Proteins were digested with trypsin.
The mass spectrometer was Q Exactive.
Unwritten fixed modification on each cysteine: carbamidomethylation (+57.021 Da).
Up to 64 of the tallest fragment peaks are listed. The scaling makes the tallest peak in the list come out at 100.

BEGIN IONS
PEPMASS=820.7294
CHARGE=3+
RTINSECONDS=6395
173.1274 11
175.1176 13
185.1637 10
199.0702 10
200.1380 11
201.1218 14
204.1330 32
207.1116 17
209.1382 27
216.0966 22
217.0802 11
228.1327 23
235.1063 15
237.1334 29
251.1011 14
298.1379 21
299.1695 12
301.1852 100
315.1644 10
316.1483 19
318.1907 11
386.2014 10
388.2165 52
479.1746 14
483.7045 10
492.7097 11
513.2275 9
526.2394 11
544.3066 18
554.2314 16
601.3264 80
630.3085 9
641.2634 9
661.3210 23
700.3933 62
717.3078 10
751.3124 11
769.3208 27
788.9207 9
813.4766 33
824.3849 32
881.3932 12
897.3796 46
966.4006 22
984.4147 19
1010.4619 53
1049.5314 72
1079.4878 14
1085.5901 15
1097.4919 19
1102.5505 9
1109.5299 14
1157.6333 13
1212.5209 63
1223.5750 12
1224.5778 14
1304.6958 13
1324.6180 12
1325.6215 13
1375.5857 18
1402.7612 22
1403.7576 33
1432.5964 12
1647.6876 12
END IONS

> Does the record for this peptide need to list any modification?
Yes, the peptide bears cyclisation to pyroglutamate on the N-terminus.

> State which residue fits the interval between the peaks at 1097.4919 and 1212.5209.
The spacing of 115.0290 matches aspartate (D), whose residue mass is 115.0269.

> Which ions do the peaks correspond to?
y2: 204.1330
y3: 301.1852
y4: 388.2165
y6: 544.3066
y7: 601.3264
y8: 700.3933
y9: 813.4766
y12: 1085.5901
b5: 554.2314
b6: 641.2634
b7: 769.3208
b8: 897.3796
b9: 984.4147
b9(2+): 492.7097
b10: 1097.4919
b11: 1212.5209
b12: 1375.5857
b13: 1432.5964
b15: 1647.6876
b7-H2O: 751.3124
b9-H2O: 966.4006
b9-H2O(2+): 483.7045
b10-H2O: 1079.4878
a5: 526.2394
SL-CO internal: 173.1274
SL internal: 201.1218
SQ internal: 216.0966
GSQL internal: 386.2014

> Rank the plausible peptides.
[-17.0265]-QGTFHSQQSLDYGSQLVGGVSPGK
Probability: 99%
Likely interfering peptide: DTVTNVWYSVNGER, charge 2, m/z 820.39; its peaks: y1 175.1176, b2 217.0802, b3 316.1483, b6 630.3085, y6 661.3210, y7 824.3849, y8 1010.4619, y9 1109.5299, y10 1223.5750, y11 1324.6180